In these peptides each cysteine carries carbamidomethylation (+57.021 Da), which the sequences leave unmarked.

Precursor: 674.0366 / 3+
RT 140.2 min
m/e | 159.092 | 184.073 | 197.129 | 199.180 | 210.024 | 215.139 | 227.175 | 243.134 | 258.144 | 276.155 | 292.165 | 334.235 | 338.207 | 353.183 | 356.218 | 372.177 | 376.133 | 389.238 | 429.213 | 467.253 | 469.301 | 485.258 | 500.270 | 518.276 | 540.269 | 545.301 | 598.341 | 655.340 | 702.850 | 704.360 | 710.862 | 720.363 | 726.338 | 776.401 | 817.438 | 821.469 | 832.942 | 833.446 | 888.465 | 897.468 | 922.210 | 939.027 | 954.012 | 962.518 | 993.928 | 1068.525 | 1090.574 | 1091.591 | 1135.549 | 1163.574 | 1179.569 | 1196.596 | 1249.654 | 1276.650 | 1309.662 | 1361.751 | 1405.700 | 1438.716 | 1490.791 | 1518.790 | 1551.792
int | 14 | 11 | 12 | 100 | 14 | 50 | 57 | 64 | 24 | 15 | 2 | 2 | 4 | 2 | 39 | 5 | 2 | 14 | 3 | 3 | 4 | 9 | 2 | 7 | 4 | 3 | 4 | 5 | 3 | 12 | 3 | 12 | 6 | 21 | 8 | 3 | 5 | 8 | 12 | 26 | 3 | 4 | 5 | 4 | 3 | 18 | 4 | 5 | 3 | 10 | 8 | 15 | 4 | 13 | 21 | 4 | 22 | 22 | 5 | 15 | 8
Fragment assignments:
* 159.092 = imm. W
* 199.180 = a2
* 215.139 = int LE-CO
* 227.175 = b2
* 243.134 = int LE
* 258.144 = y2-H2O
* 276.155 = y2
* 338.207 = b3-H2O
* 356.218 = b3
* 389.238 = y3
* 469.301 = b4
* 485.258 = int EIIE
* 540.269 = y4
* 655.340 = y10++
* 710.862 = y11-H2O++
* 726.338 = y5
* 776.401 = y12++
* 832.942 = y13++
* 833.446 = y13++ isotope
* 888.465 = y14-H2O++
* 897.468 = y14++
* 954.012 = y15++
* 1068.525 = y8
* 1179.569 = y9-NH3
* 1196.596 = y9
* 1309.662 = y10
* 1438.716 = y11
* 1551.792 = y12
Plausible peptides:
1. ILEIIELQTQIWELEK plus a sodium ion in place of a proton (+21.982 Da), site not determined	highly likely
Observed mass: 2019.088 Da

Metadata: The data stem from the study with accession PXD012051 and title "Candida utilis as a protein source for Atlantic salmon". Taxon: Salmo salar. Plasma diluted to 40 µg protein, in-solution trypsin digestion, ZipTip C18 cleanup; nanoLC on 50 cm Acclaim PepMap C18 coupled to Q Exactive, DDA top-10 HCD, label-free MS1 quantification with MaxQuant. Recorded for this sample: material: blood plasma. The proteins had been digested by trypsin. Instrument of acquisition: Q Exactive.